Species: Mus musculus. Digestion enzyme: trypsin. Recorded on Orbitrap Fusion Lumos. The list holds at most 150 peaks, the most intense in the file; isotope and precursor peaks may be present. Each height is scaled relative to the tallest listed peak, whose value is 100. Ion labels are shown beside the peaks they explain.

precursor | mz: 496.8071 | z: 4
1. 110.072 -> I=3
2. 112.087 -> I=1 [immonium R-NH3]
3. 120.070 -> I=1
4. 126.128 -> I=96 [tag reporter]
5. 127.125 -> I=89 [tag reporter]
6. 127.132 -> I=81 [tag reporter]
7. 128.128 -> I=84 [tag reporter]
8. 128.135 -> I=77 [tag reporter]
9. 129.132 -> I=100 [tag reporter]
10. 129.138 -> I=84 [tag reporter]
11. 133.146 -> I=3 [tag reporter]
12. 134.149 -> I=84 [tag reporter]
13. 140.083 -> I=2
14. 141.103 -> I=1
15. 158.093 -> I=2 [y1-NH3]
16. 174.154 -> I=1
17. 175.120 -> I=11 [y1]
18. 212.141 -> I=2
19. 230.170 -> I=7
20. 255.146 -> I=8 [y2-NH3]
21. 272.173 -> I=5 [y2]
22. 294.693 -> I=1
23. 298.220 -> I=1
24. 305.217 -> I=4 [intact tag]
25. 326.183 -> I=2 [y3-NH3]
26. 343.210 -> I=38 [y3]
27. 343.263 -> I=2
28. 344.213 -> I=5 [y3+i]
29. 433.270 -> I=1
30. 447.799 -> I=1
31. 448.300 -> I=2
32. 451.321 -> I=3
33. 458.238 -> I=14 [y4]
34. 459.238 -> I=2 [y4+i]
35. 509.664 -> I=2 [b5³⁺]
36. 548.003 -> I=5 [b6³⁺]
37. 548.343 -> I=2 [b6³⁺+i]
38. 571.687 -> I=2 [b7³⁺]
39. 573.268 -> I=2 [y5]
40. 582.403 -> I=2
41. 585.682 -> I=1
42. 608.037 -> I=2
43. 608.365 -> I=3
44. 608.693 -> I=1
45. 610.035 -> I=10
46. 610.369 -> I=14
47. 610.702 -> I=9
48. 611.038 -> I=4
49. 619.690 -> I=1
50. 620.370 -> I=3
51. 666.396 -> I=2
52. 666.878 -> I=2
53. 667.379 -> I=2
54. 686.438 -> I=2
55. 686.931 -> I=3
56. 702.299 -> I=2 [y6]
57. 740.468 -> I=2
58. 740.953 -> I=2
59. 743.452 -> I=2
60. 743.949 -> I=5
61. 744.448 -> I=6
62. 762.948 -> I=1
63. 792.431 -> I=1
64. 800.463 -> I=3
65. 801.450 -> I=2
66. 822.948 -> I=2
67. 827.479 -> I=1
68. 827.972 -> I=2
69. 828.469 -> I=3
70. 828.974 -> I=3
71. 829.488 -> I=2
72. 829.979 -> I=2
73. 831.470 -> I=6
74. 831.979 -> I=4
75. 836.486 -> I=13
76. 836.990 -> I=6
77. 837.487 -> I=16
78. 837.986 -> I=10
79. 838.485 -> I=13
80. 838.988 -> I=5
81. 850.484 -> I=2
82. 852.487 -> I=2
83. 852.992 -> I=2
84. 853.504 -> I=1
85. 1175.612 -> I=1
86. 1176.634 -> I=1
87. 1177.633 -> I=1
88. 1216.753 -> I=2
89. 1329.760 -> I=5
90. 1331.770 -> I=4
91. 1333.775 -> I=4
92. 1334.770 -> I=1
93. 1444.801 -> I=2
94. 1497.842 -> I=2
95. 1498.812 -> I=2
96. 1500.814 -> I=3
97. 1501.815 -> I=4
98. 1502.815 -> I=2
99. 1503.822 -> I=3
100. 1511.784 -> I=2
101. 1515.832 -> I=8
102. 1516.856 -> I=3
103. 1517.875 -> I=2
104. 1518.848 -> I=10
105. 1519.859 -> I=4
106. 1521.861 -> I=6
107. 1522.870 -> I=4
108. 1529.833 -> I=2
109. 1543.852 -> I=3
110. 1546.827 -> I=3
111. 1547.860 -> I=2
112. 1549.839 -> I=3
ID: (tmtpro)-K(tmtpro)IK(tmtpro)EDDAPR 99%
Mods: a TMTpro tag on the N-terminus, a TMTpro tag on K1 and a TMTpro tag on K3; Molecular formula: C69[13C]21H153N17[15N]6O25; Error: +2.9 ppm; Matched intensity: 73%; Bond coverage: 6 of 8; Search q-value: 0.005; Precursor neutral mass: 1983.199 Da